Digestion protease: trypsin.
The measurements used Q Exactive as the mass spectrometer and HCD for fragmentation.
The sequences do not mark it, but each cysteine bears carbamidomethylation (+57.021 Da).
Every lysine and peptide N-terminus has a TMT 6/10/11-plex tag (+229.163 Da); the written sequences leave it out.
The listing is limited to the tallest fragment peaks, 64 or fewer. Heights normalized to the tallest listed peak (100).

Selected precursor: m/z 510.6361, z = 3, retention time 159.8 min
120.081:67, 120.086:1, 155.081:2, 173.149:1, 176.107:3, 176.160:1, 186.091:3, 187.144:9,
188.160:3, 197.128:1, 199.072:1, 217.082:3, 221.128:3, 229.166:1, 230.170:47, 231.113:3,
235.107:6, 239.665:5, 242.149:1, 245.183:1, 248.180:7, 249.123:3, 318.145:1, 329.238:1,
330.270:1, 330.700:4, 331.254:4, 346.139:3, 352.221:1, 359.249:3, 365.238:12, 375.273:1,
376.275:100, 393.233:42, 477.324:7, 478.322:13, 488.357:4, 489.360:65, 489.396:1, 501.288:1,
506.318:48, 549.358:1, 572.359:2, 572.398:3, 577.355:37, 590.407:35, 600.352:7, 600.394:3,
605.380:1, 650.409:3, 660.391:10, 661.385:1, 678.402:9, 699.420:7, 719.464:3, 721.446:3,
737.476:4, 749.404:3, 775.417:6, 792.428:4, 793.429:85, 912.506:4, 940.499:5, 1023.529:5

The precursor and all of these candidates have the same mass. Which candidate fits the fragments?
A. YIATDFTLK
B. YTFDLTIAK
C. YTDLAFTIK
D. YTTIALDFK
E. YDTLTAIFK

Option A: YIATDFTLK. b and y ions matched in the spectrum: 11 for A, 2 for B, 8 for C, 2 for D and 2 for E.

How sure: near certain, 99%
Fragment matches: 120.081 -> imm F, 199.072 -> int. TD-H2O, 217.082 -> int. TD, 221.128 -> int. FT-CO, 230.170 -> whole tag, 231.113 -> int. FT-H2O, 245.183 -> y2++, 249.123 -> int. FT, 359.249 -> y1-NH3, 365.238 -> a1, 376.275 -> y1, 393.233 -> b1, 478.322 -> a2, 489.360 -> y2, 506.318 -> b2, 549.358 -> a3, 572.398 -> y3-H2O, 577.355 -> b3, 590.407 -> y3, 650.409 -> a4, 660.391 -> b4-H2O, 678.402 -> b4, 719.464 -> y4-H2O, 737.476 -> y4, 775.417 -> b5-H2O, 793.429 -> b5, 912.506 -> a6, 940.499 -> b6, 1023.529 -> b7-H2O